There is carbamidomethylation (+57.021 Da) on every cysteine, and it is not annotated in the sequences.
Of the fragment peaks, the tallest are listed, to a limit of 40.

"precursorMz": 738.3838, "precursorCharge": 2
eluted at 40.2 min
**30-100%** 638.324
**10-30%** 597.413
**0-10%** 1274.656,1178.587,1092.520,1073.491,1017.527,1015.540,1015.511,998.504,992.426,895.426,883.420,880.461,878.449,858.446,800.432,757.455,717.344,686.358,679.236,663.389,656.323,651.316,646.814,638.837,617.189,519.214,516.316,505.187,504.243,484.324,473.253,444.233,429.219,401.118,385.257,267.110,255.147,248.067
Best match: SLPYEECLVLPR 0.99
Error: +2.7 ppm
Intensity explained: 55%
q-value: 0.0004
Taxon: Chlamydomonas reinhardtii
Measured neutral mass: 1474.753 Da
Stretches of unproven order: S1-L2, E5-C7, L10-R12
Marked peaks: {"255.147": "y2-NH3", "385.257": "y3", "484.324": "y4", "597.413": "y5", "638.324": "y10²⁺", "679.236": "internal PYEEC", "686.358": "y11-NH3²⁺", "992.426": "b8", "998.504": "y8-NH3", "1015.511": "y8", "1073.491": "b9-H2O", "1178.587": "y9"}

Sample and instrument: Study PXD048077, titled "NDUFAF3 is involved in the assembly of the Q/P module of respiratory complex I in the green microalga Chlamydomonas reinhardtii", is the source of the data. The sample under study is from Chlamydomonas reinhardtii. Sample conditions: material: purified mitochondria; extract: immunoprecipitation eluate. For digestion, trypsin was used. Instrument for these spectra: Q Exactive.